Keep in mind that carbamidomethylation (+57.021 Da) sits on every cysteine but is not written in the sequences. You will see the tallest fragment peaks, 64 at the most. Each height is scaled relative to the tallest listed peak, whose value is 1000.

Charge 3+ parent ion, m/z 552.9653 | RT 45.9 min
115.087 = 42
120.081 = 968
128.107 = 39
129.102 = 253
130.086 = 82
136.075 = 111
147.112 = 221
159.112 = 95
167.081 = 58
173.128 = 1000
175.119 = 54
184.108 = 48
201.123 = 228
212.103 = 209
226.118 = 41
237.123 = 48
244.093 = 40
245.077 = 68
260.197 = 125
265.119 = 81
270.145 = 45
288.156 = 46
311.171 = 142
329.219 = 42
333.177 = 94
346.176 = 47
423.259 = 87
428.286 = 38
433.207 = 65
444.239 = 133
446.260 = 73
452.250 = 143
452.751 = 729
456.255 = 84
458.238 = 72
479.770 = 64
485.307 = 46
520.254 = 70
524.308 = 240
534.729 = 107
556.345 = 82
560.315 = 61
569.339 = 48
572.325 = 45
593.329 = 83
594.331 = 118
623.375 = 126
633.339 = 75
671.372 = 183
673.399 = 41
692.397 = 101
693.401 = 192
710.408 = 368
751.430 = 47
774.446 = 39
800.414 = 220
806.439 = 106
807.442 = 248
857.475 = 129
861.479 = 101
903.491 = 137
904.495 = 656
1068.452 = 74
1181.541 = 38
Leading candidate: KVTVGADEFSVTYIK - tentative; or KVTVGADEFSVTYLK - tentative
Leucine and isoleucine cannot be told apart here.
Annotated peaks (top candidate):
- 120.081: imm. F
- 129.102: y1-H2O
- 130.086: y1-NH3
- 136.075: imm. Y
- 147.112: y1
- 244.093: internal GAD
- 260.197: y2
- 270.145: internal SVT-H2O
- 288.156: internal SVT
- 329.219: b3
- 423.259: y3
- 428.286: b4
- 485.307: b5
- 524.308: y4
- 556.345: b6
- 623.375: y5
- 671.372: b7
- 692.397: y6-H2O
- 710.408: y6
- 800.414: b8
- 857.475: y7

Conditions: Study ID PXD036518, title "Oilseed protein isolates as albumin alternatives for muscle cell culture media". The sample: organism: Brassica napus; material: rapeseed protein isolate; extract: alkaline extraction, acid precipitation, soluble at pH 7.2, ultrafiltration 3 kDa. Proteolysis was carried out with trypsin. Spectra were recorded on Orbitrap Exploris 480 using HCD fragmentation.